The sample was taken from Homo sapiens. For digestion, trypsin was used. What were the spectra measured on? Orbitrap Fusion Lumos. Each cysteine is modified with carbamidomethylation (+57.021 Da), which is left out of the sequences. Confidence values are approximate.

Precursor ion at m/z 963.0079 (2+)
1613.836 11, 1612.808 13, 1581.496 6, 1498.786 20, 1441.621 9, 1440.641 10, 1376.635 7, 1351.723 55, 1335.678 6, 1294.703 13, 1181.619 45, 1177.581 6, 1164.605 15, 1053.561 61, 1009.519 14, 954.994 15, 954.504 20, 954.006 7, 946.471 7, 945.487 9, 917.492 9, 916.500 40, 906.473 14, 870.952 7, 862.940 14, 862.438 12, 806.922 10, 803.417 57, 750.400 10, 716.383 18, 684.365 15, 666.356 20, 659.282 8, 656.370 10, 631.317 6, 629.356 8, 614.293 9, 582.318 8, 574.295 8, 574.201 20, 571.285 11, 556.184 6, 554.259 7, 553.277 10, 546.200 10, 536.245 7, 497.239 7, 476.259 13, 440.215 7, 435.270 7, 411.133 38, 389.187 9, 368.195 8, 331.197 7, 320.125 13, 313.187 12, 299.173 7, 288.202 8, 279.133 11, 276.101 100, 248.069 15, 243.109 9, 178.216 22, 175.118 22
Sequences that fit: {"IAQNFGLQHLSSGHFLR": "99%"}
Modified residues: none; Molecular formula: C87H133N27O23; Mass error: -2.9 ppm; Matched intensity: 51%; Backbone bonds with an ion: 15 of 16; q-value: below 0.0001; Source protein: Adenylate kinase 4, mitochondrial (AK4, P27144); Protein's organism: Homo sapiens; Measured neutral mass: 1924.001 Da; Order taken from the database: G13-H14
Labelled peaks:
1613.836 11 n/a, 1612.808 13 n/a, 1581.496 6 n/a, 1498.786 20 y13, 1441.621 9 n/a, 1440.641 10 n/a, 1376.635 7 n/a, 1351.723 55 y12, 1335.678 6 b13-H2O, 1294.703 13 y11, 1181.619 45 y10, 1177.581 6 n/a, 1164.605 15 y10-NH3, 1053.561 61 y9, 1009.519 14 b9, 954.994 15 n/a, 954.504 20 precursor-NH3++, 954.006 7 precursor-H2O++, 946.471 7 n/a, 945.487 9 n/a, 917.492 9 n/a, 916.500 40 y8, 906.473 14 y16++, 870.952 7 y15++, 862.940 14 y15-NH3++ isotope, 862.438 12 y15-NH3++, 806.922 10 y14++, 803.417 57 y7, 750.400 10 n/a, 716.383 18 y6, 684.365 15 n/a, 666.356 20 n/a, 659.282 8 n/a, 656.370 10 n/a, 631.317 6 b6, 629.356 8 y5, 614.293 9 b6-NH3, 582.318 8 n/a, 574.295 8 b5, 574.201 20 n/a, 571.285 11 n/a, 556.184 6 n/a, 554.259 7 n/a, 553.277 10 n/a, 546.200 10 n/a, 536.245 7 n/a, 497.239 7 n/a, 476.259 13 n/a, 440.215 7 n/a, 435.270 7 y3, 411.133 38 n/a, 389.187 9 n/a, 368.195 8 n/a, 331.197 7 n/a, 320.125 13 n/a, 313.187 12 b3, 299.173 7 int GLQ, 288.202 8 y2, 279.133 11 n/a, 276.101 100 n/a, 248.069 15 n/a, 243.109 9 int QN, 178.216 22 n/a, 175.118 22 y1